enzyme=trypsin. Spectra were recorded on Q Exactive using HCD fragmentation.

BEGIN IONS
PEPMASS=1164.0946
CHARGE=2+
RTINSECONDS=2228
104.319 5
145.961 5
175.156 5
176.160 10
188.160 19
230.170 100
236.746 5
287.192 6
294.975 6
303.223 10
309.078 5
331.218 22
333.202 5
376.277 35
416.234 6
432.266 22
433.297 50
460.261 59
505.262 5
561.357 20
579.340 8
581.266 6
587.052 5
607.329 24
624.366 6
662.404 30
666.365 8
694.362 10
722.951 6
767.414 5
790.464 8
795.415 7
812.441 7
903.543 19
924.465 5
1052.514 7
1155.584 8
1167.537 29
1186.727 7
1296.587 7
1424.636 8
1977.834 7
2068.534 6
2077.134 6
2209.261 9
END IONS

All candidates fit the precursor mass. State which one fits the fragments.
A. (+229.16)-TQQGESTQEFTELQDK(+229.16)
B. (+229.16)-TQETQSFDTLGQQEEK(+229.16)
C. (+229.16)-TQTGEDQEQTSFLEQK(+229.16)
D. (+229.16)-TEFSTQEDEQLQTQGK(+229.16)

Chosen: D ((+229.16)-TEFSTQEDEQLQTQGK(+229.16)).

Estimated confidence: very high, 99%
Interpreted peaks:
  230.17 cleaved tag
  303.22 a1
  331.22 b1
  376.28 y1
  432.27 a2
  433.30 y2
  460.26 b2
  561.36 y3
  579.34 a3
  607.33 b3
  662.40 y4
  666.37 a4
  694.36 b4
  767.41 a5
  790.46 y5
  795.42 b5
  903.54 y6
  1052.51 b7
  1155.58 precursor-NH3++
  1167.54 b8
  1296.59 b9
  1424.64 b10